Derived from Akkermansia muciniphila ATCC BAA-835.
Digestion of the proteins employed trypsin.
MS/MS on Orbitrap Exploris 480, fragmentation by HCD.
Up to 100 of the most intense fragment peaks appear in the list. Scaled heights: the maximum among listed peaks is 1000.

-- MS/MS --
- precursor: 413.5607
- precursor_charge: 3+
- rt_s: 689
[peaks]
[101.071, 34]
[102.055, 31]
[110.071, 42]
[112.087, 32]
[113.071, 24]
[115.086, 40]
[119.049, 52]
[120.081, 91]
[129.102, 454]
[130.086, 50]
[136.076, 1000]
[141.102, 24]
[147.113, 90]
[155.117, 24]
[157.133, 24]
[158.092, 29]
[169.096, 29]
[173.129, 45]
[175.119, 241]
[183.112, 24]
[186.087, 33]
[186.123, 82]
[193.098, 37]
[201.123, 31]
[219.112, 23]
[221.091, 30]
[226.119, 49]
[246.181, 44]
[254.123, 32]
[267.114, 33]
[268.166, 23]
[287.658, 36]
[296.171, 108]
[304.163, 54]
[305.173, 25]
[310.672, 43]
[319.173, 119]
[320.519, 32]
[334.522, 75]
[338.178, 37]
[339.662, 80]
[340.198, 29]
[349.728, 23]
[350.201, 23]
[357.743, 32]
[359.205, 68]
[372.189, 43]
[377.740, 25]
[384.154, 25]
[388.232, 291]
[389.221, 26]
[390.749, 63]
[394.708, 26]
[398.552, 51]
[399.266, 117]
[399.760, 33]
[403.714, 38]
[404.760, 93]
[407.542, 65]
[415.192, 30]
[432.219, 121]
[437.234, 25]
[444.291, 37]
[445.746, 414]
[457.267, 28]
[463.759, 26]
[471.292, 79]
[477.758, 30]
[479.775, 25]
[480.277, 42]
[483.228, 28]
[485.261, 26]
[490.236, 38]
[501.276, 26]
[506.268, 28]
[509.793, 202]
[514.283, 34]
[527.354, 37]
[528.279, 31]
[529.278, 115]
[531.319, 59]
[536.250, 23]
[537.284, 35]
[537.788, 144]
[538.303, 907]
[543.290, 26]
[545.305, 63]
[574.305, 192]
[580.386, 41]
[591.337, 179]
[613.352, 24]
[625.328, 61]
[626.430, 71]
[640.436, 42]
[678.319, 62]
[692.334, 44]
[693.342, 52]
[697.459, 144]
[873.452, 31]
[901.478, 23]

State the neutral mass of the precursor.
The calculation (m/z − 1.00728) × 3 returns 1237.660 Da.

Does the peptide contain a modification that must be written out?
No, none.

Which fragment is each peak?
175.119 is y1; 591.337 is y4; 296.171 is y4²⁺; 388.232 is y6²⁺; 445.746 is y7²⁺; 509.793 is y8²⁺; 340.198 is y8³⁺; 538.303 is y9²⁺; 359.205 is y9³⁺; 221.091 is b2; 158.092 is y1-NH3; 574.305 is y4-NH3; 287.658 is y4-NH3²⁺; 873.452 is y7-NH3; 437.234 is y7-NH3²⁺; 501.276 is y8-NH3²⁺; 193.098 is a2; 186.123 is internal GK; 372.189 is internal GKDA; 112.087 is R-NH3 immonium; 136.076 is Y immonium

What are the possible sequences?
YGKDAIPYRR - firm, 99%